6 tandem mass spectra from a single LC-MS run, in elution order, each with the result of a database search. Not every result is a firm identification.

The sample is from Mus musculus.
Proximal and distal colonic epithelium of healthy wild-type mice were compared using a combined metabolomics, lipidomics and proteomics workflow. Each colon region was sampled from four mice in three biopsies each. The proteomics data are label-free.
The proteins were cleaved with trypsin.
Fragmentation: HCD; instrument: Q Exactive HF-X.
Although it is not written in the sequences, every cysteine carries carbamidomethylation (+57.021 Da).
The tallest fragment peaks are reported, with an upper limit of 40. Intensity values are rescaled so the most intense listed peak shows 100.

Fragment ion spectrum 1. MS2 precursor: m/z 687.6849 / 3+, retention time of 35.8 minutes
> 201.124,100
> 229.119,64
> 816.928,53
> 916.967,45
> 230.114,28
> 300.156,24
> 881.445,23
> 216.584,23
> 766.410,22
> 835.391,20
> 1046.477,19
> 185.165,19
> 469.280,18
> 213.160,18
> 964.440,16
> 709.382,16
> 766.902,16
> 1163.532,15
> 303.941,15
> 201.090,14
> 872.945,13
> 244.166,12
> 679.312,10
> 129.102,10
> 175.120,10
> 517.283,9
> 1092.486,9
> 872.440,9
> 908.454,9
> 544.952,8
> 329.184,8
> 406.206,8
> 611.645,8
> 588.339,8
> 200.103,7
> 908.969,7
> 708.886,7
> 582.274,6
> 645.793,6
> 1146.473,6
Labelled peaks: 244.166: y2 +PK | 469.280: y4 +PQ | 709.382: y12(2+) | 766.410: y13(2+) +N | 816.928: y14(2+) +T | 881.445: y15(2+) +E | 916.967: y16(2+) +A | 611.645: y16(3+) | 229.119: b2 +DL | 300.156: b3 +A | 129.102: y1-H2O | 872.440: y15-H2O(2+) | 908.454: y16-NH3(2+) | 201.124: a2 | 200.103: internal QA | 872.945: y15-H2O(2+)+i
Suggested sequence: DLAETNN[+0.9840]QHQQALKPQPK, probability 30%; or DLAETNNQHQ[+0.9840]QALKPQPK, probability 20%; or DLAETN[+0.9840]NQHQQALKPQPK, probability 20%; or DLAETNNQHQQ[+0.9840]ALKPQPK, probability 15%; or something else, probability 15%
From protein: Golgi membrane protein 1 (Golm1, Q91XA2); Protein positions: 189-206; Taxon: Mus musculus

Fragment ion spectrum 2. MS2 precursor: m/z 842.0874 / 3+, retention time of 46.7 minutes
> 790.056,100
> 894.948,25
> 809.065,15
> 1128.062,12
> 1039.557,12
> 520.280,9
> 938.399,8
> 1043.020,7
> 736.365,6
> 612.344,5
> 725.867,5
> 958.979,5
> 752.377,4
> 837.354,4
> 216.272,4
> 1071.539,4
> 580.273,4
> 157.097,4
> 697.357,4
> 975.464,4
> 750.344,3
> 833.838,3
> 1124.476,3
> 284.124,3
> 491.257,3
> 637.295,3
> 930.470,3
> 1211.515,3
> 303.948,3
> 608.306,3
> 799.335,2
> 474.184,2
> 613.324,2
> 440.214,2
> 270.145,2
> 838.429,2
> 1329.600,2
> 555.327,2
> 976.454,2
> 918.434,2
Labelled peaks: 555.327: y5 | 612.344: y6 +G | 1039.557: y10 | 520.280: y10(2+) | 697.357: y14(2+) | 725.867: y15(2+) +G | 838.429: y18(2+) +GPA | 894.948: y19(2+) +P[+15.9949] | 930.470: y20(2+) +A | 958.979: y21(2+) +G | 1043.020: y23(2+) +PA | 1071.539: y24(2+) +G | 1128.062: y25(2+) +P[+15.9949] | 790.056: y26(3+) +P[+15.9949] | 809.065: y27(3+) +G | 157.097: b2 +VG | 270.145: b3 +P[+15.9949] | 440.214: b5 +P[+15.9949]G | 608.306: b7 +PA | 736.365: b9 +GA | 752.377: y16-H2O(2+) | 976.454: b23-H2O(2+) | 284.124: internal GP[+15.9949]P[+15.9949]
Suggested sequence: VGP[+15.9949]P[+15.9949]GPAGAP[+15.9949]GPAGPAGEP[+15.9949]GKEGPP[+15.9949]GLR, probability 70%; or something else, probability 30%

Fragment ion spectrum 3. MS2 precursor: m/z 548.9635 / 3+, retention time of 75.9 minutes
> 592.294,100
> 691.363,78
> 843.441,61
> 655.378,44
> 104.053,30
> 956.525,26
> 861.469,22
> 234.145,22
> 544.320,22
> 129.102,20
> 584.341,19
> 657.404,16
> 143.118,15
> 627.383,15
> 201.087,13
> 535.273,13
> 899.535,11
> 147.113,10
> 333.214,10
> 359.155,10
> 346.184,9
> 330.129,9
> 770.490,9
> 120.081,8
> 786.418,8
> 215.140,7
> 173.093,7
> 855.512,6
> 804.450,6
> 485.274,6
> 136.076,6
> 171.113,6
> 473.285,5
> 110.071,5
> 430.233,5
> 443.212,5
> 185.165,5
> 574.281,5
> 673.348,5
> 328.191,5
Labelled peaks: nothing assigned
Suggested sequence: no peptide assigned

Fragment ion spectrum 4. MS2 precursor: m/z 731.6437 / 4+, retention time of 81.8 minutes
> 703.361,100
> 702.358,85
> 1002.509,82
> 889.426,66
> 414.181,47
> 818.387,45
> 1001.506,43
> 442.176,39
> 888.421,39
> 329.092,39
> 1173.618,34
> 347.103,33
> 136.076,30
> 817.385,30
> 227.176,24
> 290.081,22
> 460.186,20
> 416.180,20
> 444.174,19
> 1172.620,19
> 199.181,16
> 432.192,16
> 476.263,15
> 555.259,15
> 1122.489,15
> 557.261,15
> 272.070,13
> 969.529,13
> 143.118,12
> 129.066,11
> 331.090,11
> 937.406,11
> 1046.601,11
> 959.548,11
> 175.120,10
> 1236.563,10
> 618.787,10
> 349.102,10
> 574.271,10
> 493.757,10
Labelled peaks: nothing assigned
Suggested sequence: not identified

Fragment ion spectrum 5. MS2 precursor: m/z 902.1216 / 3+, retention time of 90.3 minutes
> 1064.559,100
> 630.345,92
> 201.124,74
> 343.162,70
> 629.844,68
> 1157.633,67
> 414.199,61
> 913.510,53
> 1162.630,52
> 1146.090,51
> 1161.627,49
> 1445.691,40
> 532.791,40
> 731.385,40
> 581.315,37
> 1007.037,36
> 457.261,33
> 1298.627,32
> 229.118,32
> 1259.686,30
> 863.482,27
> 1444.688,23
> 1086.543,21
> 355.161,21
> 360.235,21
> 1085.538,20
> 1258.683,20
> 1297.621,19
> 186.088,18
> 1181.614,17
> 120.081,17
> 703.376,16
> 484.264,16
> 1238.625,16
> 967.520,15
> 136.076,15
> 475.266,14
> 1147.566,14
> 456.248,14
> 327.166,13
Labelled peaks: 360.235: y3 +KGR | 475.266: y4 +D | 703.376: y6 +ID | 913.510: y8 +PI | 457.261: y8(2+) | 1157.633: y10 +PF | 863.482: y15(2+) | 1007.037: y18(2+) +GET | 1064.559: y19(2+) +N[+0.9840] | 1146.090: y20(2+) +Y | 1181.614: y21(2+) +A | 1238.625: y22(2+) +N | 229.118: b2 +DI | 343.162: b3 +N | 414.199: b4 +A | 201.124: a2 | 186.088: internal NA | 456.248: internal PTEK | 120.081: imm F | 136.076: imm Y
Suggested sequence: DINAYN[+0.9840]GETPTEKLPFPIIDDKGR, probability 90%
Modified residues: deamidation on N6; Bonds covered: 11 of 23; From protein: Peroxiredoxin-6 (Prdx6, O08709); Protein positions: 85-108; Taxon: Mus musculus

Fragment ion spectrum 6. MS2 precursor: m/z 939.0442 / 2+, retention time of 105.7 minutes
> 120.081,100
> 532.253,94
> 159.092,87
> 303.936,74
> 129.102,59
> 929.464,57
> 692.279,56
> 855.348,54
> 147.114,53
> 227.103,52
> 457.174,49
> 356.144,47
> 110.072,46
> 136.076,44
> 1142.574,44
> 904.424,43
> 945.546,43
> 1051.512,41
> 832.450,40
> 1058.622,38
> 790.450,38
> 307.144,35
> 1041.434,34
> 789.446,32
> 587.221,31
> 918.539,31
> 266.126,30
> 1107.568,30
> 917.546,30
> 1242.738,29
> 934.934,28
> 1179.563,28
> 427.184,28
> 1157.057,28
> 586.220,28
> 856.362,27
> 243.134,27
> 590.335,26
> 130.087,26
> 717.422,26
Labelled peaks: 147.114: y1 +K | 717.422: y6 | 832.450: y7 +N[+0.9840] | 945.546: y8 +L | 1058.622: y9 +I | 1242.738: y11 +AL | 129.102: y1-H2O | 130.087: y1-NH3 | 136.076: imm Y
Suggested sequence: GLTSLYALILN[+0.9840]NNKLTK, probability 80%; or something else, probability 20%